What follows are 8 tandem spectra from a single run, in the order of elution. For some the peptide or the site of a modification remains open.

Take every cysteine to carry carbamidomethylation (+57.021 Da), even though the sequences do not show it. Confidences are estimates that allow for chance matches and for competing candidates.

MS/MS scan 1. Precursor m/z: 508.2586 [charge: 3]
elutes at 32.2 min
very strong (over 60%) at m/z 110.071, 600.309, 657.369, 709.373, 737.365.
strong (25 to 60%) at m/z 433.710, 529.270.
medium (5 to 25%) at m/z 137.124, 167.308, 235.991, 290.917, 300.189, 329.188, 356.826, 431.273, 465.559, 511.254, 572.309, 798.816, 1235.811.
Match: RLSNEHEPEQRK - good, 90%
Molecular formula: C62H103N23O22
Monoisotopic mass: 1521.7648 Da
Backbone bonds with an ion: 4 of 11
Measured neutral mass: 1521.754 Da
Peak annotations: 110.071: Imm-H; 329.188: y5 2+; 431.273: y3; 433.710: b7 2+; 600.309: b5; 657.369: y5; 709.373: a6; 737.365: b6

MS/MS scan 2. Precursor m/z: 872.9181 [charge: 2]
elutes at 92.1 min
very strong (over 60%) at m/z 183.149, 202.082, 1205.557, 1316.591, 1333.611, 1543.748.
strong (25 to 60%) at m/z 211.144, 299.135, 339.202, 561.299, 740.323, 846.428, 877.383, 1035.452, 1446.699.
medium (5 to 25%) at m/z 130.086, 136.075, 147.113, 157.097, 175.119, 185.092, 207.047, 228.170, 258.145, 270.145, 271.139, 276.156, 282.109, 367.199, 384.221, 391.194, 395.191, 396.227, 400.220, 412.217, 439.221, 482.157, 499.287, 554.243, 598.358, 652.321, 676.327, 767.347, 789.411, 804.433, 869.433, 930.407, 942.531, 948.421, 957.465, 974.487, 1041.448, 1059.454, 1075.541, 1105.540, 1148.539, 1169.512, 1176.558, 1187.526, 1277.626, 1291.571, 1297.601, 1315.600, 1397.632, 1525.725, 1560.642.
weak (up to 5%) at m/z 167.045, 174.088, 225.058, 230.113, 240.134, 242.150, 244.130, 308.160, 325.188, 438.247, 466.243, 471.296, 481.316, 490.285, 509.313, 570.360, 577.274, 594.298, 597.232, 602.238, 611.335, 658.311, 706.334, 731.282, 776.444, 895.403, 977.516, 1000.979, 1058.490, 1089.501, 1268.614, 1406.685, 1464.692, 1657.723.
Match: SNPIQGLSAHWDYEK - firm, 99%
Molecular formula: C78H113N21O25
Monoisotopic mass: 1743.8216 Da
Backbone bonds with an ion: 13 of 14
Measured neutral mass: 1743.822 Da
Peak annotations: 130.086: y1-NH3; 136.075: Imm-Y; 147.113: y1; 174.088: a2; 183.149: int PI-CO; 202.082: b2; 211.144: int PI; 242.150: int IQ; 258.145: y2-H2O; 271.139: a3; 276.156: y2; 282.109: b3-NH3; 299.135: b3; 325.188: int NPI; 339.202: int PIQ; 384.221: a4; 395.191: b4-NH3; 396.227: int PIQG; 412.217: b4; 439.221: y3; 554.243: y4; 602.238: int HWDY; 658.311: y11-H2O 2+; 740.323: y5; 877.383: y6; 930.407: y7-H2O; 948.421: y7; 1035.452: y8; 1148.539: y9; 1205.557: y10; 1315.600: y11-H2O; 1316.591: y11-NH3; 1333.611: y11; 1446.699: y12; 1525.725: y13-H2O; 1543.748: y13

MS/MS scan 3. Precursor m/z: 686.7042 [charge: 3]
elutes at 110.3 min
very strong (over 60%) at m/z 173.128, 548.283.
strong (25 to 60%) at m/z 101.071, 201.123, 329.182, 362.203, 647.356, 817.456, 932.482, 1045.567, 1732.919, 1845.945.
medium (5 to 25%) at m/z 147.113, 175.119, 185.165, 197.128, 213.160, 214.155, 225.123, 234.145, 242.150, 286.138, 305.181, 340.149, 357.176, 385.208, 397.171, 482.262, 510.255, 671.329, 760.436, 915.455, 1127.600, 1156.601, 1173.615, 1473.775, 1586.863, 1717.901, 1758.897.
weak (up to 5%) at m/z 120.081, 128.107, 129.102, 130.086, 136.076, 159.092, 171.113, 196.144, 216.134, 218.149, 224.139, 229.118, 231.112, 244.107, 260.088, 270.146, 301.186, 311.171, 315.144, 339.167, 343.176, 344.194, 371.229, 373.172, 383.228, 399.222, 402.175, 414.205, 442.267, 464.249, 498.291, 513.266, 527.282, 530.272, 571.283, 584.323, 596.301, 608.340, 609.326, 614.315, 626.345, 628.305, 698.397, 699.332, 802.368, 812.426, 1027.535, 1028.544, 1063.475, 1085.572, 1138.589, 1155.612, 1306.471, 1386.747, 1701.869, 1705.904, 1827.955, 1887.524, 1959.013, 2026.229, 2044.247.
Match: VLSGDLSQLPAGVRDFVER - good, 90%
Molecular formula: C90H148N26O29
Monoisotopic mass: 2057.0906 Da
Backbone bonds with an ion: 9 of 18
Measured neutral mass: 2057.091 Da
Peak annotations: 101.071: Imm-Q; 120.081: Imm-F; 175.119: y1; 185.165: a2; 213.160: b2; 1127.600: y10-H2O; 1138.589: b12; 1386.747: y12; 1473.775: y13; 1586.863: y14; 1701.869: y15; 1758.897: y16; 1827.955: y17-H2O; 1845.945: y17; 1959.013: y18
Probable second peptide in the scan: SIQLDGLVWGASK (2+), giving 147.113: y1; 201.123: b2; 234.145: y2; 305.181: y3; 329.182: b3; 362.203: y4; 442.267: b4; 548.283: y5; 614.315: b6; 760.436: y7; 817.456: y8; 932.482: y9; 1045.567: y10

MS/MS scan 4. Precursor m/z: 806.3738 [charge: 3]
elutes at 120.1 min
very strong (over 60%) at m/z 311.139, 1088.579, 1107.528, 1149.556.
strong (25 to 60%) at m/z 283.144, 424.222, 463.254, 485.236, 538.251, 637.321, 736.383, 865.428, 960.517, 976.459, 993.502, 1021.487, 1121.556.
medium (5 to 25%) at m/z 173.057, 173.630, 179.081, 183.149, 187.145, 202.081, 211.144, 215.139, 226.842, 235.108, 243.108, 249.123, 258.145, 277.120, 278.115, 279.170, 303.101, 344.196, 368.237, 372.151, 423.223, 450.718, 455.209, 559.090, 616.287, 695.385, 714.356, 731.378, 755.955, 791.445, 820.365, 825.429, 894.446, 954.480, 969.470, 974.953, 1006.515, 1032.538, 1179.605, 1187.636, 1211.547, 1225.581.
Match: LTFEEEAYNNVNQEVVDFEK - good, 90%
Molecular formula: C107H157N25O39
Monoisotopic mass: 2416.1071 Da
Backbone bonds with an ion: 9 of 19
Measured neutral mass: 2416.100 Da
Peak annotations: 187.145: a2; 215.139: b2; 258.145: y2-H2O; 344.196: b3-H2O; 372.151: int NQE; 423.223: y3; 538.251: y4; 637.321: y5; 736.383: y6; 820.365: b7; 865.428: y7; 976.459: y8-NH3; 993.502: y8; 1107.528: y9

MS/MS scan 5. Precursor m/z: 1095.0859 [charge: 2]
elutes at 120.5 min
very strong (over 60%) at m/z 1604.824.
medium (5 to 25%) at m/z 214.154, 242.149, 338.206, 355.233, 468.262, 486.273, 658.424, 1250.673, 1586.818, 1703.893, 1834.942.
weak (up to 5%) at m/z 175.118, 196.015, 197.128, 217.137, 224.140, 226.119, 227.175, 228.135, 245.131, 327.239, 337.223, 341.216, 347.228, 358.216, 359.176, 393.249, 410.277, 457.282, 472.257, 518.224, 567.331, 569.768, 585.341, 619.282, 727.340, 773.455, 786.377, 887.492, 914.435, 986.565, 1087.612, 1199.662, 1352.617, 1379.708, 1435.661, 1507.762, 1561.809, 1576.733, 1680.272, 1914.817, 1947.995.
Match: QLLMVPQEYTVNDSILAVR - firm, 99%
Molecular formula: C97H161N25O30S
Monoisotopic mass: 2188.1562 Da
Backbone bonds with an ion: 13 of 18
Measured neutral mass: 2188.157 Da
Peak annotations: 175.118: y1; 197.128: int VP; 214.154: a2; 217.137: int LM-CO; 224.140: b2-H2O; 226.119: int PQ; 227.175: int LL; 242.149: b2; 245.131: int LM; 327.239: a3; 337.223: b3-H2O; 338.206: b3-NH3; 355.233: b3; 358.216: int LLM; 457.282: int LLMV; 468.262: b4-H2O; 486.273: b4; 518.224: int PQEY; 567.331: b5-H2O; 585.341: b5; 658.424: y6; 773.455: y7; 887.492: y8; 986.565: y9; 1087.612: y10; 1250.673: y11; 1379.708: y12; 1507.762: y13; 1586.818: y14-H2O; 1604.824: y14; 1703.893: y15; 1834.942: y16; 1947.995: y17

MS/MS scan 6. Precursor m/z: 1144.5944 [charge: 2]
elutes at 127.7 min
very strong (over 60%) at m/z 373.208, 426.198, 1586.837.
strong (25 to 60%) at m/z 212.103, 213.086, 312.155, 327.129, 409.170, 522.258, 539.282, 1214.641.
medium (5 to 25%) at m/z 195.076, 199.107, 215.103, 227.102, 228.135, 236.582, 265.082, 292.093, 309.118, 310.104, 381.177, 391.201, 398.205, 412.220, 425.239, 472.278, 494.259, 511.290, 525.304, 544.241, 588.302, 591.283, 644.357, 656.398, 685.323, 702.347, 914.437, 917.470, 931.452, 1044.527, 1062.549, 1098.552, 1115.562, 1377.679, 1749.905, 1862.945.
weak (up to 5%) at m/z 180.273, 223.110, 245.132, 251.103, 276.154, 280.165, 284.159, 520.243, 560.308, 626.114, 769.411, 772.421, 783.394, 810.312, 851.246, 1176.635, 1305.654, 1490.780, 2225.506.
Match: NPDVLYPSLNIGSFDLAVPEK - firm, 99%
Molecular formula: C105H162N24O33
Monoisotopic mass: 2287.1736 Da
Backbone bonds with an ion: 10 of 20
Measured neutral mass: 2287.174 Da
Peak annotations: 195.076: b2-NH3; 199.107: int PE-CO; 212.103: b2; 213.086: int PD; 215.103: int DV; 227.102: int PE; 228.135: int LN; 276.154: y2; 309.118: b3-H2O; 310.104: b3-NH3; 312.155: int PDV; 327.129: b3; 373.208: y3; 398.205: a4; 409.170: b4-NH3; 412.220: int PSLN; 425.239: int PDVL; 426.198: b4; 472.278: y4; 511.290: a5; 522.258: b5-NH3; 525.304: y5-H2O; 539.282: b5; 588.302: int PDVLY; 656.398: y6; 685.323: b6-NH3; 702.347: b6; 1044.527: y10-H2O; 1062.549: y10; 1586.837: y15; 1749.905: y16

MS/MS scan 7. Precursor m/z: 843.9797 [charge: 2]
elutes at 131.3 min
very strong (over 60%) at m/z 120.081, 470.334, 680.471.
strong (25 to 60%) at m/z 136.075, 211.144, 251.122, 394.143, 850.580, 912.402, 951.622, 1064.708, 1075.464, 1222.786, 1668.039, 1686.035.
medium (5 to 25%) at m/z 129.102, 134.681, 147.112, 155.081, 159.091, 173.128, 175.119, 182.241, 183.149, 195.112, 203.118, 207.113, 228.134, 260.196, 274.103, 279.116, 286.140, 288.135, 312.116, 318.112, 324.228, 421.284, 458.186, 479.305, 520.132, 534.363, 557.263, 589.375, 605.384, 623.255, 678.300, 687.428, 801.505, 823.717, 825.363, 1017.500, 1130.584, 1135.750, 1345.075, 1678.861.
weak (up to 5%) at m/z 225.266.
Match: FMDASALTGLPLPLIK - tentative, 50% / FMDASALTGIPLPLIK - tentative, 50%
I/L variants: identical fragment masses.
Measured neutral mass: 1685.945 Da
Peak annotations (top candidate): 120.081: Imm-F; 129.102: y1-H2O; 147.112: y1; 183.149: int LP-CO; 211.144: int LP; 251.122: a2; 260.196: y2; 274.103: int DAS; 279.116: b2; 318.112: int MDA; 324.228: int LPL; 394.143: b3; 421.284: int LPLP; 470.334: y4; 534.363: int PLPLI; 623.255: b6; 680.471: y6; 850.580: y8; 951.622: y9; 1064.708: y10; 1135.750: y11; 1222.786: y12
Probable second peptide in the scan: SLDDSCSQLTSFLYSFCQQSR (3+), giving 175.119: y1; 678.300: y5; 825.363: y6; 912.402: y7; 1075.464: y8

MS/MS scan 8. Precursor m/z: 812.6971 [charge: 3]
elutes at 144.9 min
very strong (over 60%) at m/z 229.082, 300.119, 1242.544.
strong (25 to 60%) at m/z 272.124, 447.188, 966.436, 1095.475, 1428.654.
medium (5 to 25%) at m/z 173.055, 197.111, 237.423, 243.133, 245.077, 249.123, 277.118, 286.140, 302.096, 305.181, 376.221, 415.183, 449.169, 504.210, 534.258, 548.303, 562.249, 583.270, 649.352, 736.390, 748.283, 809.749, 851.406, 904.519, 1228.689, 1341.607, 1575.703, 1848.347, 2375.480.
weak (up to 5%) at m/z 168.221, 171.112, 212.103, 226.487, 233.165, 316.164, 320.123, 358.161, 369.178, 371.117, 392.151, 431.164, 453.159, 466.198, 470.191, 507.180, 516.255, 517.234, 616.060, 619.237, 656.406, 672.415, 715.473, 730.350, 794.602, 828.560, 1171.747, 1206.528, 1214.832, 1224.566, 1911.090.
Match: [Acetyl]-ADAFGDELFSVFEDDSTTAAGTK - firm, 99%
Molecular formula: C106H154N24O42
Monoisotopic mass: 2435.0652 Da
Backbone bonds with an ion: 18 of 22
Measured neutral mass: 2435.069 Da
Peak annotations: 173.055: int GD; 229.082: b2; 243.133: int EL; 245.077: int DE; 249.123: int FE-CO; 272.124: a3; 277.118: int FE; 300.119: b3; 302.096: int GDE; 305.181: y3; 320.123: int FGD; 358.161: int DEL; 376.221: y4; 415.183: int GDEL; 447.188: b4; 449.169: int FGDE; 504.210: b5; 548.303: y6; 619.237: b6; 649.352: y7; 736.390: y8; 748.283: b7; 851.406: y9; 966.436: y10; 1095.475: b10; 1242.544: y12; 1341.607: b12; 1428.654: y14; 1575.703: y15

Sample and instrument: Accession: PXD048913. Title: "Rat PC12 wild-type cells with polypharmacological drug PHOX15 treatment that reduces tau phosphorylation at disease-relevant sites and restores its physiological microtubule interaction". The analysed material came from Rattus norvegicus. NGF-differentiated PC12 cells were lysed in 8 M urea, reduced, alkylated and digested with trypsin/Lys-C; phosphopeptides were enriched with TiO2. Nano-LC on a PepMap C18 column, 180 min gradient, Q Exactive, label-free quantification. enzyme=trypsin. Run on Q Exactive.